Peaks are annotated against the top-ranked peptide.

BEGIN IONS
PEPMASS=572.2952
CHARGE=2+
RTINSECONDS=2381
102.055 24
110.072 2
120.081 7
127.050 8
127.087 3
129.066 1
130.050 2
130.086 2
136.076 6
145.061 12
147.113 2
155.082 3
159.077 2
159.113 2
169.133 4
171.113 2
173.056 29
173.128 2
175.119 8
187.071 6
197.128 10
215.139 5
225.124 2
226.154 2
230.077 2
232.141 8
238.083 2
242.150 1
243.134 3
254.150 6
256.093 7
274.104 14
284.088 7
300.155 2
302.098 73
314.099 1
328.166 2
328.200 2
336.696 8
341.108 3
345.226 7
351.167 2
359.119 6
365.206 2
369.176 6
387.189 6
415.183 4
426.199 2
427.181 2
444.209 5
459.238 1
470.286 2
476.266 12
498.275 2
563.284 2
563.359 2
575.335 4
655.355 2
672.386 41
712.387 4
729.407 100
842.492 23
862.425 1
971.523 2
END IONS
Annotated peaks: 175.119 y(1) +R; 232.141 y(2) +G; 345.226 y(3) +L; 476.266 y(4) +M; 575.335 y(5) +V; 672.386 y(6) +P; 336.696 y(6)(2+); 729.407 y(7) +G; 365.206 y(7)(2+); 842.492 y(8) +I; 173.056 b(2) +N[+0.9840]G; 302.098 b(3) +E; 415.183 b(4) +I; 328.200 y(3)-17; 459.238 y(4)-17; 655.355 y(6)-17; 712.387 y(7)-17; 284.088 b(3)-18; 145.061 a(2); 274.104 a(3); 387.189 a(4); 563.284 p-18(2+); 127.087 int GP-28; 155.082 int GP; 159.077 int GE-28; 169.133 int PV-28; 171.113 int IG; 187.071 int GE; 197.128 int PV; 215.139 int EI-28; 225.124 int EI-18; 243.134 int EI; 254.150 int GPV; 300.155 int GEI; 498.275 int PVMLG; 102.055 imm E
Candidates, best first:
1) N[+0.9840]GEIGPVMLGR [99%]
PTMs: deamidation on N1 | Chemical formula: C48H82N14O16S | Share of listed intensity explained: 84%

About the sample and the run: The digesting enzyme was trypsin. Instrument = Q Exactive HF; fragmentation = HCD.